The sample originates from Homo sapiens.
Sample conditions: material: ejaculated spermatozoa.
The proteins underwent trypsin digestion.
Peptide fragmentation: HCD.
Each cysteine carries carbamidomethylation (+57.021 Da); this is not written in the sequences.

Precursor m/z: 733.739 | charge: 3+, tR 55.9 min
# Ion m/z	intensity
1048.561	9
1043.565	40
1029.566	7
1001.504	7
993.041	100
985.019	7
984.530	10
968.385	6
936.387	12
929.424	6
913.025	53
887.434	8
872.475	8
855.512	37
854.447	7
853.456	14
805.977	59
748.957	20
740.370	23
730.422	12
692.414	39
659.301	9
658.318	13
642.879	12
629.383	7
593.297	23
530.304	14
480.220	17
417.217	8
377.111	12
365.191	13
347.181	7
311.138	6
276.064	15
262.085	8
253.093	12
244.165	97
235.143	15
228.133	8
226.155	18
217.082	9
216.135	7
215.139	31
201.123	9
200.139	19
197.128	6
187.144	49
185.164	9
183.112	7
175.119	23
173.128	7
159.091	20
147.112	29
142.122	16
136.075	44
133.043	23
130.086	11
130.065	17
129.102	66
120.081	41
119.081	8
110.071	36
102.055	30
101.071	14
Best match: ITCDVNIVVRPISNKPFAR
Certainty: 99%
PTMs: only the fixed ones | Theoretical neutral mass: 2198.1994 Da | Bond coverage: 9 of 18 | Source protein: Hydrocephalus-inducing protein homolog (HYDIN, Q4G0P3) | Location: 3391-3409 | Taxon: Homo sapiens | Stretches of unproven order: V9-A18
Fragment ions:
- Imm-F, 120.081
- Imm-C(cam), 133.043
- internal IS-28, 173.128
- y_1, 175.119
- internal IS-18, 183.112
- a_2, 187.144
- b_2-18, 197.128
- internal NI-28, 200.139
- internal IS, 201.123
- b_2, 215.139
- internal KP, 226.155
- internal NI, 228.133
- internal TC, 262.085
- internal CD, 276.064
- internal TCD, 377.111
- y_11^2, 642.879
- y_12^2, 692.414
- y_13^2, 748.957
- y_14^2, 805.977
- y_15^2, 855.512
- y_16^2, 913.025
- y_17-17^2, 984.530
- y_17^2, 993.041
- y_18^2, 1043.565